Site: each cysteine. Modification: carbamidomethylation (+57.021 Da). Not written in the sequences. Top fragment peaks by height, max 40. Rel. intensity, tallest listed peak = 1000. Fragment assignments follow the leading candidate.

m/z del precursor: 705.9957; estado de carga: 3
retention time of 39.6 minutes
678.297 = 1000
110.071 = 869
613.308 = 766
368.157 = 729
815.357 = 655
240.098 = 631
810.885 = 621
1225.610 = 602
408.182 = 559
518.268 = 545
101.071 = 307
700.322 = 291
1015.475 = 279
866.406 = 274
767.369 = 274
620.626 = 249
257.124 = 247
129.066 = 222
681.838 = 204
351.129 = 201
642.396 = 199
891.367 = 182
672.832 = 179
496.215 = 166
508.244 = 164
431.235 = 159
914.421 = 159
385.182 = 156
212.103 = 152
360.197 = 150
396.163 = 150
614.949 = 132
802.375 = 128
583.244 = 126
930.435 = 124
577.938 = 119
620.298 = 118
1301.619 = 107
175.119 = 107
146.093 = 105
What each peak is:
| m/z | ion |
|---|---|
| 101.071 | immonium Q |
| 110.071 | immonium H |
| 129.066 | internal-AG |
| 175.119 | y1 |
| 212.103 | a2 |
| 240.098 | b2 |
| 257.124 | internal-QQ |
| 351.129 | b3-NH3 |
| 360.197 | y4 |
| 368.157 | b3 |
| 385.182 | internal-QQQ |
| 396.163 | internal-SGNH |
| 408.182 | y8^2 |
| 431.235 | y5 |
| 496.215 | b4 |
| 508.244 | y10^2 |
| 518.268 | y6 |
| 583.244 | b5 |
| 613.308 | y12^2 |
| 672.832 | y13-H2O^2 |
| 678.297 | y7 |
| 681.838 | y13^2 |
| 700.322 | precursor-NH3^3 |
| 767.369 | y15^2 |
| 802.375 | y16-NH3^2 |
| 810.885 | y16^2 |
| 815.357 | y8 |
| 866.406 | y17-NH3^2 |
| 891.367 | b8 |
| 914.421 | y9 |
| 930.435 | y18-NH3^2 |
| 1015.475 | y10 |
| 1225.610 | y12 |
| 1301.619 | b12 |
Peptide call: [Gln->pyro-Glu]-QQQQSGNHPITVHCSAGAGR
Confidence in the match: confident
Close rivals: none found
Mass error: -0.5 ppm
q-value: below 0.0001
Protein: Receptor-type tyrosine-protein phosphatase alpha (Ptpra, P18052)
Species: Mus musculus
Neutral mass: 2114.965 Da
Order taken from the database: Q1-Q2, G6-N7, P9-I10, G17-G19

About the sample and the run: Taxonomy: Mus musculus. The digest was prepared with trypsin.